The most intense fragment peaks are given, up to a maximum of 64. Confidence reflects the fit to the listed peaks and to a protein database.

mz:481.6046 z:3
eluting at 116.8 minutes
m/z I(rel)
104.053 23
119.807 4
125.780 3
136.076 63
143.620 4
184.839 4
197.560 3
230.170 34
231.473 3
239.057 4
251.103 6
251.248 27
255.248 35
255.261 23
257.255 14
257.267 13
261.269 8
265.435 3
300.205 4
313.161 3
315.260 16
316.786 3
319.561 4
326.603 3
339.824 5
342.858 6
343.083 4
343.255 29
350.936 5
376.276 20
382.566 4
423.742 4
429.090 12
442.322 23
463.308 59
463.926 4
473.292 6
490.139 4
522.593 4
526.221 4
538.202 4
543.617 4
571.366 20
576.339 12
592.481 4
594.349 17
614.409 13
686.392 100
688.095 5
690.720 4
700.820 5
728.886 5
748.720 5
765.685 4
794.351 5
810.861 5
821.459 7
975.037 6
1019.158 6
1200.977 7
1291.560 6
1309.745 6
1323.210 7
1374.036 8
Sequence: [+229.1629]-LVEDYMSK[+229.1629]
Reliability: 99%
Formula: C59[13C]8H109N11[15N]2O19S | Calculated mass: 1441.7892 Da | Precursor error: +1.9 ppm | Matched intensity: 54% | Bond coverage: 7 of 7 | Protein match: S-(hydroxymethyl)glutathione dehydrogenase (A0A3Q2DLU3) | Species: Cyprinodon variegatus | Precursor neutral mass: 1441.792 Da | Order taken from the database: none
Interpreted peaks: 104.053 imm. M; 136.076 imm. Y; 230.170 tag ion; 315.260 a1; 343.255 b1; 376.276 y1; 442.322 b2; 463.308 y2; 571.366 b3; 576.339 y3-H2O; 594.349 y3; 686.392 b4

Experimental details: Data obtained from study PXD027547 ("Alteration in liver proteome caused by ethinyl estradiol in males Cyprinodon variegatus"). The sample originates from Cyprinodon variegatus. Conditions of this sample: run type: fraction series; material: liver; sex: male; TMT mix: 5 ethinyl estradiol 100 ng/L pools and 5 solvent control (DMSO) pools; time: 7 days exposure. Proteolysis: trypsin. MS instrument: LTQ Orbitrap Elite.